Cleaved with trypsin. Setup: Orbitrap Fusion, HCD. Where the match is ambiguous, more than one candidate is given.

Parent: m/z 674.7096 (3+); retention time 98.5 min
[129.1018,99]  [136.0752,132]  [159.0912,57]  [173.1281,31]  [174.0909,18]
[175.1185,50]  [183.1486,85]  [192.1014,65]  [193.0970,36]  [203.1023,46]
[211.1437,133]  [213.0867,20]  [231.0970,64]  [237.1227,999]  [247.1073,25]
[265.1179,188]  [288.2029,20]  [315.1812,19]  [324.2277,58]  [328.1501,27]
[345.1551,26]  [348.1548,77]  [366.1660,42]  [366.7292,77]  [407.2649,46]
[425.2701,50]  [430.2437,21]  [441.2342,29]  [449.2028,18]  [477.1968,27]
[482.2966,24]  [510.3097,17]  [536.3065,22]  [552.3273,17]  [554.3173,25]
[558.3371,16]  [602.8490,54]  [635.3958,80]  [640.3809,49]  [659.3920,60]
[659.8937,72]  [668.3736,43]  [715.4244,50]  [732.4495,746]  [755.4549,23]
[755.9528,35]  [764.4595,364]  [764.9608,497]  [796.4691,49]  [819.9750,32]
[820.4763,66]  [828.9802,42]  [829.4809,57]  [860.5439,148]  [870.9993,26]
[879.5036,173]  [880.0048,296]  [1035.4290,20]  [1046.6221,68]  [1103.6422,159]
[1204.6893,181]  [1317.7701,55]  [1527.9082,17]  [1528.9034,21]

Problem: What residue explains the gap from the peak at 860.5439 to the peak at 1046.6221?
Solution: The residue mass of tryptophan (W) is 186.0793, which matches the gap of 186.0782.

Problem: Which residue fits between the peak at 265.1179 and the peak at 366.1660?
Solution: The difference is 101.0481, which corresponds to threonine (T), residue mass 101.0477.

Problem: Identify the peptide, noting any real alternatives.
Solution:
1. TYTEPLLTGWKPPLHIR (prob. 0.99)

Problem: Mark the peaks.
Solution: Y immonium at 136.0752; W immonium at 159.0912; y1 at 175.1185; int(PL-28) at 183.1486; int(TE-28) at 203.1023; int(PL) at 211.1437; int(TE-18) at 213.0867; int(TE) at 231.0970; a2 at 237.1227; b2-18 at 247.1073; b2 at 265.1179; y2 at 288.2029; int(WK) at 315.1812; int(PLL) at 324.2277; int(TEP) at 328.1501; int(TGW) at 345.1551; b3-18 at 348.1548; b3 at 366.1660; y6^2+ at 366.7292; int(TEPL) at 441.2342; b4-18 at 477.1968; int(PLLTG) at 482.2966; y9^2+ at 552.3273; int(PPLHI) at 558.3371; y10^2+ at 602.8490; y5 at 635.3958; y11^2+ at 659.3920; y11^2+ M+1 at 659.8937; int(PLLTGW) at 668.3736; y6-17 at 715.4244; y6 at 732.4495; y13-18^2+ at 755.4549; y13-17^2+ at 755.9528; y13^2+ at 764.4595; y13^2+ M+1 at 764.9608; y14-18^2+ at 819.9750; y14-17^2+ at 820.4763; y14^2+ at 828.9802; y14^2+ M+1 at 829.4809; y7 at 860.5439; y15-17^2+ at 870.9993; y15^2+ at 879.5036; y15^2+ M+1 at 880.0048; y8 at 1046.6221; y9 at 1103.6422; y10 at 1204.6893; y11 at 1317.7701; y13 at 1527.9082; y13 M+1 at 1528.9034

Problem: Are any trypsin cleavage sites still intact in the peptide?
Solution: No site was missed.